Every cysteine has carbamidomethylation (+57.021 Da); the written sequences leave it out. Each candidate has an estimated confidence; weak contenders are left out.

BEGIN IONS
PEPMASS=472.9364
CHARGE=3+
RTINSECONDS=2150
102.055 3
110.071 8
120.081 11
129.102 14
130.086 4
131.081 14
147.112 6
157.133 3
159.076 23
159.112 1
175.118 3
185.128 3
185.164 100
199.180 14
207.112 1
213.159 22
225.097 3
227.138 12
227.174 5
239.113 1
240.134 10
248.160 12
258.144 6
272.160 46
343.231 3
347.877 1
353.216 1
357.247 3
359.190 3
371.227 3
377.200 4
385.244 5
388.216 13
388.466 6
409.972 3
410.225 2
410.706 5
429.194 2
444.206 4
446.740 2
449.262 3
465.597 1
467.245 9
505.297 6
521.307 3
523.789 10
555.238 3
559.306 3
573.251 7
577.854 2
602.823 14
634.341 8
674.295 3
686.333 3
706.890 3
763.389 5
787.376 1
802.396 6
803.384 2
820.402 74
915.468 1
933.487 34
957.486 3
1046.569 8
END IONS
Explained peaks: 102.055 imm(E), 129.102 y1-H2O, 130.086 y1-NH3, 131.081 internal-SA-CO, 147.112 y1, 157.133 internal-AL-CO, 159.076 internal-SA, 185.128 internal-AL, 185.164 a2, 199.180 internal-LI-CO, 213.159 b2, 227.174 internal-LI, 240.134 internal-EK-H2O, 248.160 y2, 258.144 internal-EK, 272.160 internal-SAL, 343.231 a4, 353.216 b4-H2O, 359.190 y3-H2O, 371.227 b4, 377.200 y3, 385.244 internal-SALI, 410.706 y7 2+, 429.194 internal-IGEE, 444.206 internal-GEEK, 467.245 y8 2+, 505.297 y4, 523.789 y9 2+, 559.306 y10 2+, 602.823 y11 2+, 634.341 y5, 763.389 y6, 802.396 y7-H2O, 803.384 y7-NH3, 820.402 y7, 915.468 y8-H2O, 933.487 y8, 1046.569 y9
Likeliest peptide: LVSALIGEEKETK
Reliability: 99%
Alternative assignments: none close
Elemental formula: C62H109N15O22 | Theoretical neutral mass: 1415.7872 Da | Explained intensity: 83% | Backbone bonds with an ion: 11 of 12 | Neutral mass: 1415.787 Da | Stretches of unproven order: L1-V2

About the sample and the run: Taxon: Homo sapiens. Recorded for this sample: material: ejaculated spermatozoa. Proteins were subjected to digestion with trypsin. Method used for fragmentation: HCD.